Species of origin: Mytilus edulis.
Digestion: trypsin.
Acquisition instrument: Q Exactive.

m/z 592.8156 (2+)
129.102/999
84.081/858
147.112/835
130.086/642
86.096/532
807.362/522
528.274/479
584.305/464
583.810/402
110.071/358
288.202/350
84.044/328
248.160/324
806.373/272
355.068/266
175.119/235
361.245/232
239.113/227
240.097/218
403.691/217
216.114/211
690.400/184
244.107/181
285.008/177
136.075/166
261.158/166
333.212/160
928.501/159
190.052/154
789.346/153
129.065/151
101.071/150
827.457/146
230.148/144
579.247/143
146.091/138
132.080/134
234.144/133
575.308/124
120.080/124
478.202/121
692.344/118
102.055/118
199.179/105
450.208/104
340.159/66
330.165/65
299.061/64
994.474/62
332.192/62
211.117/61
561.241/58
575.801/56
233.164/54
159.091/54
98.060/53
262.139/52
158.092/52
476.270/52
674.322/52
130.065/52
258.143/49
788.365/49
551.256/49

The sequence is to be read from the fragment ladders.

Neutral mass 1183.617 Da (precursor m/z 592.8156, 2+).

Start at 19.018 (water plus a proton) and follow the y series from the C-terminus:
y1 147.112: +128.094 = K
y2 248.160: +101.048 = T
y3 361.245: +113.085 = L/I
y4 476.270: +115.025 = D
y6 690.400: +214.130 = a gap, perhaps L/I + T
y7 827.457: +137.057 = H
y8 928.501: +101.044 = T
Beyond the last y ion, up to the whole peptide (MH+): 256.12 = possibly Q + Q

Reading, N- to C-terminus: [256.12 Da]TH[214.130 Da]DLTK (unresolved stretches are given as masses). Any L could be I.

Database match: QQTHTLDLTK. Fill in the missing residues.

- QQ: calculated 256.117, observed 256.12
- TL: calculated 214.132, observed 214.130
Total: 1183.620 Da calculated, 1183.617 Da from the precursor.

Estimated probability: 0.99
Fragment ions:
immonium Q-NH3 84.044
immonium K-NH3 84.081
immonium L/I 86.096
a1 101.071
immonium H 110.071
y1-H2O 129.102
y1-NH3 130.086
y1 147.112
y2-H2O 230.148
b2-H2O 239.113
b2-NH3 240.097
y2 248.160
internal TLD 330.165
b3-H2O 340.159
y3 361.245
b7-H2O 2+ 403.691
y4 476.270
b4-NH3 478.202
b5-NH3 579.247
precursor-H2O 2+ 583.810
precursor-NH3 2+ 584.305
y6 690.400
b7-H2O 806.373
b7-NH3 807.362
y7 827.457
y8 928.501